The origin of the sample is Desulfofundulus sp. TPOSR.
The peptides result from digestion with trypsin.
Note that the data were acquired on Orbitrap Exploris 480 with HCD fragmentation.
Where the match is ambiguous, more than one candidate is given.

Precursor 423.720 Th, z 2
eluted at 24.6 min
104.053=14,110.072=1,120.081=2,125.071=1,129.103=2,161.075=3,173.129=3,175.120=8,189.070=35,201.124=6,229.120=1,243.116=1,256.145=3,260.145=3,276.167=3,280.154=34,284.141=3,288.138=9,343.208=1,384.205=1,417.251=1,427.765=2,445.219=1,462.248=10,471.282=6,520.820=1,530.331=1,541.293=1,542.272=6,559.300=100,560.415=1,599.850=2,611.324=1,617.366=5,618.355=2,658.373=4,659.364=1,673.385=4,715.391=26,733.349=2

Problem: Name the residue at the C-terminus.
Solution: R (arginine).

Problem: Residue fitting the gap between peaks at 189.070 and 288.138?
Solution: The gap equals 99.068 and corresponds to valine (V), which has a residue mass of 99.068.

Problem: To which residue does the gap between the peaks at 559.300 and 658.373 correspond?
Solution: The observed gap, 99.073, agrees with the residue mass of valine (V), 99.068.

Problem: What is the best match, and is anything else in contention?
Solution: MGVPWTR [confident, 99%]

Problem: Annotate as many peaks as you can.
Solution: 104.053 -> imm. M | 161.075 -> a2 | 175.120 -> y1 | 189.070 -> b2 | 256.145 -> int(PW-28) | 260.145 -> a3 | 276.167 -> y2 | 280.154 -> y4^2 | 284.141 -> int(PW) | 288.138 -> b3 | 445.219 -> y3-17 | 462.248 -> y3 | 541.293 -> y4-18 | 542.272 -> y4-17 | 559.300 -> y4 | 658.373 -> y5 | 715.391 -> y6

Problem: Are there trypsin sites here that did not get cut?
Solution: Missed sites: 0.

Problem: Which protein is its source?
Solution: succinate dehydrogenase (GFC01_08960, A0A6N7IQU6, Desulfofundulus thermobenzoicus), residues 95 to 101 (shared; other genes: 1).